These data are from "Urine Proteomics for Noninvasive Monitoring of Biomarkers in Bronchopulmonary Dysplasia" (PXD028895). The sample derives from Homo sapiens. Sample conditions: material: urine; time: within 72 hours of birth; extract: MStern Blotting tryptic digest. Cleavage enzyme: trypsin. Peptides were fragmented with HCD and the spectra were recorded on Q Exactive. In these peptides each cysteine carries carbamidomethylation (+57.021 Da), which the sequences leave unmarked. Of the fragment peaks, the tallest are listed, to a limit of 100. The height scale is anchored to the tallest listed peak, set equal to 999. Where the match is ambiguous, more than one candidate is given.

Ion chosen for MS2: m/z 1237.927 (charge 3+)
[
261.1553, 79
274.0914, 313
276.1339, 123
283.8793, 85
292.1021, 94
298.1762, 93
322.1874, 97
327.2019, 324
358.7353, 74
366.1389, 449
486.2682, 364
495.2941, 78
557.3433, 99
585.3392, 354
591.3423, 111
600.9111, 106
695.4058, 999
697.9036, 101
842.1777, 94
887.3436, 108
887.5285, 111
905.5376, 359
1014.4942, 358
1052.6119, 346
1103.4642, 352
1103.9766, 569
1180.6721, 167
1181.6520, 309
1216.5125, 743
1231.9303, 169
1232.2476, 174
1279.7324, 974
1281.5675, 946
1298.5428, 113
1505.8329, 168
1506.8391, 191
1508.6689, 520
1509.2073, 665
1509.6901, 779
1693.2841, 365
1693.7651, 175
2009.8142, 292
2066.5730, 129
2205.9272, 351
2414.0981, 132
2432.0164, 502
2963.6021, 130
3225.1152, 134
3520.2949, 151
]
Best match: KPTPASIPLFQVPEPVTSCEAYEEDRETFMNK with an M+1 precursor [very likely]
Mods: only the fixed ones
Formula: C164H252N40O54S2
Calculated mass: 3709.7644 Da
Backbone bonds with an ion: 11 of 31
Source protein: Alpha-fetoprotein (AFP, P02771)
Protein positions: 130-161
Observed mass: 3710.759 Da (M+1 peak)
Peak assignments: 261.16 y2 | 276.13 int. FQ | 298.18 int. SIP | 327.20 b3 | 486.27 int. PLFQ | 495.29 b5 | 585.34 int. PLFQV | 695.41 b7 | 887.53 b9-18 | 905.54 b9 | 1052.61 b10 | 1103.46 y18(2+) | 1180.67 b11 | 1216.51 y20(2+) | 1231.93 parent-17(3+) | 1279.73 b12 | 1298.54 y10 | 1505.83 b14 | 1506.84 b14 isotope | 1508.67 y25(2+) | 2009.81 y16 | 2205.93 y18 | 2432.02 y20